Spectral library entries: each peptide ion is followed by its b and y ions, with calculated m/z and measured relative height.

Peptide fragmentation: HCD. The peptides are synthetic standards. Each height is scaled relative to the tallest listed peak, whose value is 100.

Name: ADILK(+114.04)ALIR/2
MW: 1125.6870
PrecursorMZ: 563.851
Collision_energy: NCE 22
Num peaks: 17
175.1190 45 y1
187.0713 6 b2
288.2030 56 y2
300.1554 51 b3
401.2871 23 y3
413.2395 29 b4
414.2767 34 y6^2+
470.8188 93 y7^2+
472.3242 73 y4
528.3322 16 y8^2+
655.3774 47 b5
714.4621 100 y5
726.4145 18 b6
827.5461 63 y6
839.4985 42 b7
940.6302 8 y7
952.5826 55 b8

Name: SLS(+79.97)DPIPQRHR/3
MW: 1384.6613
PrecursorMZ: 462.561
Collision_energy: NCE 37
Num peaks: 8
175.1190 16 y1
201.1234 7 b2
312.1779 4 y2
347.1988 26 y5^2+
403.7408 4 y6^2+
452.2672 100 y7^2+
509.7807 3 y8^2+
693.3903 12 y5

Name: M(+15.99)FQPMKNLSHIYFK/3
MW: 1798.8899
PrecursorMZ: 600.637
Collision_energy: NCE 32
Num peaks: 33
147.1128 45 y1
294.1812 53 y2
295.1111 39 b2
354.1974 16 y5^2+
397.7134 6 y6^2+
423.1697 55 b3
447.2040 3 b7^2+
454.2554 4 y7^2+
457.2445 58 y3
511.2769 8 y8^2+
520.2224 4 b4
547.2621 5 b9^2+
570.3286 25 y4
575.3244 20 y9^2+
615.7916 13 b10^2+
640.8446 18 y10^2+
651.2629 4 b5
672.3336 12 b11^2+
689.3710 100 y11^2+
707.3875 27 y5
753.4003 3 y12^2+
753.8652 6 b12^2+
779.3578 3 b6
794.4196 43 y6
826.9345 5 y13^2+
893.4008 5 b7
907.5036 18 y7
1006.4849 3 b8
1021.5466 29 y8
1093.5168 6 b9
1149.6415 14 y9
1280.6820 6 y10
1377.7347 5 y11

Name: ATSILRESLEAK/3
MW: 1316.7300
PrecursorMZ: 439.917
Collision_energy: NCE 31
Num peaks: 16
147.1128 25 y1
173.0921 19 b2
218.1499 45 y2
347.1925 4 y3
416.7298 3 y7^2+
460.2766 2 y4
473.2718 23 y8^2+
529.8138 19 y9^2+
547.3086 2 y5
573.3299 100 y10^2+
623.8537 30 y11^2+
676.3512 2 y6
832.4523 2 y7
945.5364 4 y8
971.5520 3 b9
1100.5946 3 b10

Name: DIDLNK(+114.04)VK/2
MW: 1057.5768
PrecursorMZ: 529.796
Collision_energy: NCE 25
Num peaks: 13
147.1128 8 y1
229.1183 29 b2
246.1812 7 y2
344.1452 24 b3
415.7402 7 y6^2+
457.2293 4 b4
472.2822 5 y7^2+
488.3191 6 y3
571.2722 2 b5
602.3621 28 y4
715.4461 20 y5
830.4730 100 y6
912.4785 4 b7

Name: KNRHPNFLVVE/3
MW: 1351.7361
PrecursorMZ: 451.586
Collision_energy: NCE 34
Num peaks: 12
148.0604 100 y1
247.1288 17 y2
374.2041 6 b6^2+
447.7383 32 b7^2+
504.2803 74 b8^2+
536.3052 7 b4
553.8145 65 b9^2+
603.3488 6 b10^2+
747.4009 2 b6
894.4693 2 b7
1007.5533 2 b8
1106.6218 1 b9